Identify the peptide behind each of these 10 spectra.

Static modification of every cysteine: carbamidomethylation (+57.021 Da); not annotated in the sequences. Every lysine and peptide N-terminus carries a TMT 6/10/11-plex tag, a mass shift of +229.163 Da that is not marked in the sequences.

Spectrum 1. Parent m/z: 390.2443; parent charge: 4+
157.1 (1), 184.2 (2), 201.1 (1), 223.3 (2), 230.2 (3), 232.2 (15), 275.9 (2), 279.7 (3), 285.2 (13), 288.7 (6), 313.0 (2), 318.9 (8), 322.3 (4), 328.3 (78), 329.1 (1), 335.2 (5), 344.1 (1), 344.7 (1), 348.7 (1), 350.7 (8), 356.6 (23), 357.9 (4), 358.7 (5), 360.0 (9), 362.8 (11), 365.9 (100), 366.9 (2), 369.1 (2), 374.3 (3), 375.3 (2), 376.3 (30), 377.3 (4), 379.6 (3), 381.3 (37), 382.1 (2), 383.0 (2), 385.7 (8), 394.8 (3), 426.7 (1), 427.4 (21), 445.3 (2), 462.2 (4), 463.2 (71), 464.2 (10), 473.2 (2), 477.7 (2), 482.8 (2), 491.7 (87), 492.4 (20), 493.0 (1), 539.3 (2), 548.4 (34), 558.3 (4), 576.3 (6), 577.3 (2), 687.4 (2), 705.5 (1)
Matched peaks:
y(1): 376.3
y(2): 463.2
y(2)(2+): 232.2
y(3): 576.3
y(3)(2+): 288.7
b(2)(2+): 362.8
b(3)(2+): 427.4
b(4)(2+): 491.7
b(4)(3+): 328.3
b(5)(2+): 548.4
b(5)(3+): 365.9
y(3)-H2O: 558.3
parent-H2O(4+): 385.7
y(1) 13C: 377.3
y(2) 13C: 464.2
y(3) 13C: 577.3
Match: HKEELSK - secure

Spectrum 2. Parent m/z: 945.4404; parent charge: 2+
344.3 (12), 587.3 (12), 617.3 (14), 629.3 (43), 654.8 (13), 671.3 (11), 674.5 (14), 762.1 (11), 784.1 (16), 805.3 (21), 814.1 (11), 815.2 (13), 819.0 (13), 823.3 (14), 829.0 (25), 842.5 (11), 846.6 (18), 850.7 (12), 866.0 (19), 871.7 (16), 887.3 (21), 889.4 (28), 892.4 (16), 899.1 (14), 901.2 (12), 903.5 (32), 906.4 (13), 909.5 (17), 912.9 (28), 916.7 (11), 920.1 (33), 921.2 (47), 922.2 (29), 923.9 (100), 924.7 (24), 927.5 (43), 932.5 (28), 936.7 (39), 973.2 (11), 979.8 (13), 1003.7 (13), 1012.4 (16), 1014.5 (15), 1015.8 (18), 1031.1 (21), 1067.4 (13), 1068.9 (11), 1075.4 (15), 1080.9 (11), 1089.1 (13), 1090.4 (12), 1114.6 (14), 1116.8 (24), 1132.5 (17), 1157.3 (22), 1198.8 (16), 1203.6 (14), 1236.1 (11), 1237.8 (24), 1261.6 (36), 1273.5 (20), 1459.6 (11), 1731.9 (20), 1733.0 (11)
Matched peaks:
y(5): 629.3
y(7): 815.2
y(11): 1273.5
y(12): 1459.6
b(1): 344.3
b(3): 617.3
b(4): 674.5
b(6): 889.4
b(7): 1075.4
b(8): 1132.5
b(9): 1261.6
b(8)-H2O: 1114.6
parent-H2O(2+): 936.7
Match: NSWGSQWGESGYFR - secure

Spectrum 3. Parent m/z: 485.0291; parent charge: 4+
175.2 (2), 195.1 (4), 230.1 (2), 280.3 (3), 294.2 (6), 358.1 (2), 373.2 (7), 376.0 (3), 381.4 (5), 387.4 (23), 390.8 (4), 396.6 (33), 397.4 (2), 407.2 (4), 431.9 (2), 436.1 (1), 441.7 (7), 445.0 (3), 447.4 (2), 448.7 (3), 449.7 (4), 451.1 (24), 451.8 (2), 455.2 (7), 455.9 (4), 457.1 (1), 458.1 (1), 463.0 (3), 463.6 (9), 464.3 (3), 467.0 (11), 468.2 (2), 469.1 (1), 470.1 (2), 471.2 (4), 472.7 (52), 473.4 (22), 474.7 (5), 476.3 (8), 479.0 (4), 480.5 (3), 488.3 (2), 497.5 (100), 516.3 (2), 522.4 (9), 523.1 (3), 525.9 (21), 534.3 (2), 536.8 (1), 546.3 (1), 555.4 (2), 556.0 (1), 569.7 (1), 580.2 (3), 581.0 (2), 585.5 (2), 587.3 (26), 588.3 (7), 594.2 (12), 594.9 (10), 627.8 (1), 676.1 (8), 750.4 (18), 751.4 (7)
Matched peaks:
y(3): 373.2
y(6): 750.4
y(8)(2+): 472.7
b(5)(2+): 497.5
b(6)(2+): 525.9
b(7)(2+): 594.2
b(7)(3+): 396.6
b(10)(3+): 522.4
y(4)-NH3: 471.2
y(8)-H2O(2+): 463.6
y(12)(3+) or b(8)(3+): 451.1
y(5) or b(1): 587.3
y(6) 13C: 751.4
Match: KPPPDGHYVDVVR - secure

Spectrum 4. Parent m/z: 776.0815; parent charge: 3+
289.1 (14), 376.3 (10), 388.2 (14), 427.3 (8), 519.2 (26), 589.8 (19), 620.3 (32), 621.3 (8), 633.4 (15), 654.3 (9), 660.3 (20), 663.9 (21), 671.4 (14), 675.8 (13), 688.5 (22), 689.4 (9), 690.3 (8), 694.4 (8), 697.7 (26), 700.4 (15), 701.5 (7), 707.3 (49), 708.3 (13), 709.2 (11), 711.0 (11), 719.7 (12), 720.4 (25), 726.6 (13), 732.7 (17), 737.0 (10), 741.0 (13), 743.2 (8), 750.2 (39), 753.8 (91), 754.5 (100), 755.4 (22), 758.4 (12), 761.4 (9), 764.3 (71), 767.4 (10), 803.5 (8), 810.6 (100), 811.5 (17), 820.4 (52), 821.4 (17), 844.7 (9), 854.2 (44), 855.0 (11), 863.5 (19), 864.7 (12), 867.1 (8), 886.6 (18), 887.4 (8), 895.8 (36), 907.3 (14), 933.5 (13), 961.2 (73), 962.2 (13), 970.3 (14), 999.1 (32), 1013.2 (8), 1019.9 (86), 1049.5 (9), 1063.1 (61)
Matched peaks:
y(2): 289.1
y(3): 388.2
y(4): 519.2
y(5): 620.3
y(6): 707.3
y(7): 820.4
y(8): 933.5
y(13)(2+): 732.7
b(4): 700.4
b(5): 863.5
b(7): 1049.5
b(9)(2+): 633.4
b(10)(2+): 697.7
b(11)(2+): 753.8
b(12)(2+): 810.6
b(13)(2+): 854.2
b(15)(2+): 970.3
b(16)(2+): 1019.9
b(10)-H2O(2+): 688.5
b(15)-H2O(2+): 961.2
y(5) 13C: 621.3
b(4) 13C: 701.5
y(6) 13C: 708.3
y(7) 13C: 821.4
b(5) 13C: 864.7
Match: LPFIYGEESQIISTMVNR - probable

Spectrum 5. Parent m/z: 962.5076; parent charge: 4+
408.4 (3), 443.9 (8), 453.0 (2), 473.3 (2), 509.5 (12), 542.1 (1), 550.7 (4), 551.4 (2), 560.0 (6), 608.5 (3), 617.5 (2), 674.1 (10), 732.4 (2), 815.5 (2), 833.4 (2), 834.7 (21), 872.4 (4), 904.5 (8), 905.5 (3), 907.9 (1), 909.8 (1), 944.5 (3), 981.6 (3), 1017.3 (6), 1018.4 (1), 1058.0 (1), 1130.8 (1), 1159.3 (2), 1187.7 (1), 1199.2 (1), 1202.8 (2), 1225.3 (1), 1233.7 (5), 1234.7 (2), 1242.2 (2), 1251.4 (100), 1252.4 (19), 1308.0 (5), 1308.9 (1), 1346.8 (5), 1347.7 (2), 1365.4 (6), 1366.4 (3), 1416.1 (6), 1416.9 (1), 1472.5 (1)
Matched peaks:
y(16)(2+): 981.6
y(17)(2+): 1017.3
y(22)(2+): 1251.4
y(22)(3+): 834.7
y(23)(2+): 1308.0
y(24)(2+): 1365.4
y(25)(2+): 1416.1
b(3): 473.3
b(6): 732.4
b(7): 833.4
b(9)(2+): 509.5
b(11): 1233.7
b(12): 1346.8
b(12)(2+): 674.1
y(22)-H2O(2+): 1242.2
b(7)-H2O: 815.5
b(11) 13C: 1234.7
b(12) 13C: 1347.7
Match: SGVSTATAITDIPSGNLAGSGEAGKLEEVMQELR - probable

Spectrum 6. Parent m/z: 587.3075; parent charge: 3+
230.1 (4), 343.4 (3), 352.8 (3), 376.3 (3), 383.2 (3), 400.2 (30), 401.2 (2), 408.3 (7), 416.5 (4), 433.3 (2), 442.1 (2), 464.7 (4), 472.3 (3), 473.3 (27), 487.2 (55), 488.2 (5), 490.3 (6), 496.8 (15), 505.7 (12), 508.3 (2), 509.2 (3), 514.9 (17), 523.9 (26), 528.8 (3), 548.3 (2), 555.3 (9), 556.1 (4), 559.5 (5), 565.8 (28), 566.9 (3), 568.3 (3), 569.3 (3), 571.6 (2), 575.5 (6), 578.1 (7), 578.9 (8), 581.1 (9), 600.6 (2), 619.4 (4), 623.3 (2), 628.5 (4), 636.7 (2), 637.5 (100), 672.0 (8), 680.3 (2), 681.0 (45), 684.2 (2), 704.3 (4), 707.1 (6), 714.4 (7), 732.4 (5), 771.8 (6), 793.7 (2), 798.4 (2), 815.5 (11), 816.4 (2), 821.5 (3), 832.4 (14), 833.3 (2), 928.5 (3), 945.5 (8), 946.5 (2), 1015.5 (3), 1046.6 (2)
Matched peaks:
y(3): 400.2
y(4): 487.2
y(6): 714.4
y(7): 815.5
y(8): 928.5
y(9)(2+): 528.8
b(6): 704.3
b(7): 832.4
b(8): 945.5
b(8)(2+): 473.3
b(9): 1046.6
b(9)(2+): 523.9
b(11)(2+): 637.5
b(12)(2+): 681.0
y(5)-H2O: 568.3
y(10)-H2O(2+): 555.3
b(9)-H2O(2+): 514.9
b(10)-H2O(2+): 578.9
y(3) 13C: 401.2
y(4) 13C: 488.2
y(7) 13C: 816.4
b(7) 13C: 833.3
b(8) 13C: 946.5
Match: GSGDSAQITQVSPQR - probable

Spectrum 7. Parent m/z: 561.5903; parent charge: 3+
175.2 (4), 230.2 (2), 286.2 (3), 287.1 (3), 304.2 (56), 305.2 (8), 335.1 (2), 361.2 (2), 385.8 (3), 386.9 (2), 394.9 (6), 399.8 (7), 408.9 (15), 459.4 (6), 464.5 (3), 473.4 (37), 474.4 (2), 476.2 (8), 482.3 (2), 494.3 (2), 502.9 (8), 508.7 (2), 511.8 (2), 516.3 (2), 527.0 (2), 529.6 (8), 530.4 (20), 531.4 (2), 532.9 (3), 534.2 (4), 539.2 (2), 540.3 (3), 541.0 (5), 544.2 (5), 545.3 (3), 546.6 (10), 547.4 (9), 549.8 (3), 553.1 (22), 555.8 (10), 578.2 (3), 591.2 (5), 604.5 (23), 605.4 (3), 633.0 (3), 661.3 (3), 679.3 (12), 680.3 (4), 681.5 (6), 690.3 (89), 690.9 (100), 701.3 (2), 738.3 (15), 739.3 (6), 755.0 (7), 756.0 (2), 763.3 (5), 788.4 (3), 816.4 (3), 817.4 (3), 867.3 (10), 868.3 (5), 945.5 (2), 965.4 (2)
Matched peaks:
y(1): 175.2
y(2): 304.2
y(4): 476.2
y(5): 591.2
y(6): 738.3
y(7): 867.3
y(8)(2+): 502.9
y(9)(2+): 553.1
b(3): 578.2
b(4): 679.3
b(5): 816.4
b(5)(2+): 408.9
b(6): 945.5
b(6)(2+): 473.4
b(7)(2+): 546.6
b(8)(2+): 604.5
b(10)(2+): 690.3
y(2)-H2O: 286.2
b(4)-H2O: 661.3
parent-H2O(3+): 555.8
b(4) 13C: 680.3
y(6) 13C: 739.3
y(7) 13C: 868.3
Match: GQYTHEFDGDER - secure

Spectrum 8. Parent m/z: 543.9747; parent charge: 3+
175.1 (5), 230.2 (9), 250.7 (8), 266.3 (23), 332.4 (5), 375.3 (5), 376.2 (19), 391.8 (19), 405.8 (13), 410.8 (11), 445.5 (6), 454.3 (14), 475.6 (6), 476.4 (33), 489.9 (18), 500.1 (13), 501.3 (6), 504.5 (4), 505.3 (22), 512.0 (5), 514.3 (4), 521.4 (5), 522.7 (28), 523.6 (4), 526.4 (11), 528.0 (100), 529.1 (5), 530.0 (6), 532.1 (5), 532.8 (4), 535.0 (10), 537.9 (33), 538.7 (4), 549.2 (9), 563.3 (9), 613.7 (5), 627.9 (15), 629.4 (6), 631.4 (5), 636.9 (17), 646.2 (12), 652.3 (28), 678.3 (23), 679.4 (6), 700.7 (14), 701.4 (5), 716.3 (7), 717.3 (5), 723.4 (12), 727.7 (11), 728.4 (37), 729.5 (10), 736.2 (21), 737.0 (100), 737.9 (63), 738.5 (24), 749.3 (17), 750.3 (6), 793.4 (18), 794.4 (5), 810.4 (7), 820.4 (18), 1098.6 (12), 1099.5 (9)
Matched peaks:
y(1): 376.2
y(2): 505.3
y(3): 652.3
y(4): 723.4
y(5): 820.4
y(5)(2+): 410.8
b(2)(2+): 250.7
b(3)(2+): 332.4
b(4): 810.4
b(4)(2+): 405.8
b(5)(2+): 454.3
b(6)(2+): 489.9
b(7)(2+): 563.3
b(8)(2+): 627.9
b(3)-NH3: 646.2
b(4)-NH3: 793.4
parent-H2O(3+): 537.9
b(4)-NH3 13C: 794.4
Match: NRYFPAFEK - secure

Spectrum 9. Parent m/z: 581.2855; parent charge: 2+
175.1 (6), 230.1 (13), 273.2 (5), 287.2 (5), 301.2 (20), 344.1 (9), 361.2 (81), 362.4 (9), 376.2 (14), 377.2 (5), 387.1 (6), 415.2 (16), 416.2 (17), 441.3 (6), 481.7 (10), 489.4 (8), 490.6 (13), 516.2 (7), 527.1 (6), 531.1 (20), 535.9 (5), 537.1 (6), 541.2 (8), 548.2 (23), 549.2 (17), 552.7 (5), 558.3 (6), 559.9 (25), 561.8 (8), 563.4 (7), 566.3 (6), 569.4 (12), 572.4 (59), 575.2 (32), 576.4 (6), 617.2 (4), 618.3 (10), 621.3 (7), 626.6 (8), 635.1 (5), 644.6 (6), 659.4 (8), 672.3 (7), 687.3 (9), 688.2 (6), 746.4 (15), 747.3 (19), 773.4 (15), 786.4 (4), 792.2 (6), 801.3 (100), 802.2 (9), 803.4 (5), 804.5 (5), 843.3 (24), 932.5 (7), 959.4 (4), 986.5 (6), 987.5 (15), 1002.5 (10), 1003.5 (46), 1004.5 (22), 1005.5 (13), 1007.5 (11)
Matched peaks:
y(1): 175.1
y(2): 361.2
y(5): 747.3
b(1): 287.2
b(2): 415.2
b(4): 672.3
b(5): 801.3
b(6): 987.5
y(2)-NH3: 344.1
a(6): 959.4
parent-H2O(2+): 572.4
y(2) 13C: 362.4
b(5) 13C: 802.2
Match: GQPCEWR - probable

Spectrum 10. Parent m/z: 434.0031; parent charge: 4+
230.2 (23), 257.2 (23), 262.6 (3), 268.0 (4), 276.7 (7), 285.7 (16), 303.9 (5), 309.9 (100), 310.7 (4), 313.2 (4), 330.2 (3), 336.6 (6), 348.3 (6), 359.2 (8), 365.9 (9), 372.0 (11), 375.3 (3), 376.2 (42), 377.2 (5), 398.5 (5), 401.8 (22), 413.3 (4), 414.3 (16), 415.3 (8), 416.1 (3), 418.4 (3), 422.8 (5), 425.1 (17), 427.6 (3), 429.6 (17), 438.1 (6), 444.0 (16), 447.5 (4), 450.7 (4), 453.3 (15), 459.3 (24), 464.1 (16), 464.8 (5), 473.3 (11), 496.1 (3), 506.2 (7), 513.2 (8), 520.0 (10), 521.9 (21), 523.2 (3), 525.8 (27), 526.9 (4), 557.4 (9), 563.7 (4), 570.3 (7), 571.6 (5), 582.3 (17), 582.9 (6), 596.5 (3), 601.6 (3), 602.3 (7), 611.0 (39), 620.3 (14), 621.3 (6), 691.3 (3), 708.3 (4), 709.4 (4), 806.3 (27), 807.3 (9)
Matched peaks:
y(1): 376.2
y(2): 513.2
y(2)(2+): 257.2
y(3): 570.3
y(3)(2+): 285.7
y(4)(2+): 464.1
y(4)(3+): 309.9
y(5)(2+): 521.9
y(6)(2+): 557.4
y(6)(3+): 372.0
b(2): 506.2
b(3): 620.3
b(4): 691.3
b(5): 806.3
b(6)(2+): 582.3
b(7)(2+): 611.0
parent-H2O(4+): 429.6
y(1) 13C: 377.2
b(3) 13C: 621.3
b(5) 13C: 807.3
Match: EFNADKGHK - secure

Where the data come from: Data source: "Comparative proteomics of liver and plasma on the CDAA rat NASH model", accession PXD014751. Source organism: Rattus norvegicus. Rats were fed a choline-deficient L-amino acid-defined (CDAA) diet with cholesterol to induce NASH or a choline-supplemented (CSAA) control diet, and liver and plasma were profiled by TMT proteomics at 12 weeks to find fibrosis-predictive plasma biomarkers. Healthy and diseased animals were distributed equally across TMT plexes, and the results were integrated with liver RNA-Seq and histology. Sample details: strain: Han Wistar (RjHan:WI); time: 12 weeks on diet; diet: CDAA and CSAA animals mixed in one TMT plex. Digestion was done with trypsin. The instrument in this experiment was Orbitrap Fusion Lumos; ions were fragmented by CID. Expect fragment mass errors of up to 0.5 m/z.